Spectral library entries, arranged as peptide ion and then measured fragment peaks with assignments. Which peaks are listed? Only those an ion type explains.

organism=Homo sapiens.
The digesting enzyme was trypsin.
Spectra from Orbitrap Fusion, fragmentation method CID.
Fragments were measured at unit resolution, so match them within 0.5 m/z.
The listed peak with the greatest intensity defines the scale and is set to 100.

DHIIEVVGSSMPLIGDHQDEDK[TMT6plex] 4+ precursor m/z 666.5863
> 403.84 2 [b7++]
> 491.30 2 [y2]
> 499.41 25 [y11+++]
> 519.40 2 [b10++]
> 558.41 4 [y7++]
> 575.77 13 [b11-H2O++]
> 584.97 6 [b11++]
> 586.89 12 [y8++]
> 707.34 4 [b6]
> 708.36 1 [b6 M+1]
> 746.62 6 [b14++]
> 748.62 100 [y11++]
> 775.05 2 [b15++]
> 806.35 3 [b7]
> 807.35 1 [b7 M+1]
> 814.06 7 [y12++]
> 857.34 2 [y13++]
> 929.58 6 [y15++]
> 1150.49 3 [b11-H2O]
> 1151.52 2 [b11-H2O M+1]
ID confidence: secure, 99%